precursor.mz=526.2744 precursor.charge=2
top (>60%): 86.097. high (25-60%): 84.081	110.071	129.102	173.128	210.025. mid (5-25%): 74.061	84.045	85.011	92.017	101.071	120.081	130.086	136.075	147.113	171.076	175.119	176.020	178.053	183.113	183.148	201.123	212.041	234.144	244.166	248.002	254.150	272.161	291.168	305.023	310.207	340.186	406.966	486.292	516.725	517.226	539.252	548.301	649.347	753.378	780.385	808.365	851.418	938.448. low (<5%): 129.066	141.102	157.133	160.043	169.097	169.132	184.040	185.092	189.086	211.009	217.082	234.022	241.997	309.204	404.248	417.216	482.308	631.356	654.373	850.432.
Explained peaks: 147.113 y1 +K; 234.144 y2 +S; 291.168 y3 +G; 404.248 y4 +I; 548.301 y6 +GS; 649.347 y7 +T; 780.385 y8 +M; 851.418 y9 +A; 938.448 y10 +S; 201.123 b2 +LS; 272.161 b3 +A; 129.102 y1-H2O; 130.086 y1-NH3; 417.216 y9-H2O(2+); 183.113 b2-H2O; 254.150 b3-H2O; 173.128 a2; 244.166 a3; 74.061 imm T; 84.081 imm K-NH3; 86.097 imm L/I
Peptide: LSAMTGSIGSK - 99%
Mods: none
Elemental formula: C43H78N12O16S
Bond coverage: 9 of 10
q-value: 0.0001
Organism: Mus musculus
Neutral mass: 1050.534 Da

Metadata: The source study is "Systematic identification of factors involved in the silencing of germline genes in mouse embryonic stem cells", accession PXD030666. Organism(s): Mus musculus. Experimental condition: material: embryonic stem cells; genotype: Usp7 knockout; treatment: anti-USP7 immunoprecipitation; extract: USP7 immunoprecipitate. Enzyme: trypsin. The mass spectrometer was Q Exactive Plus.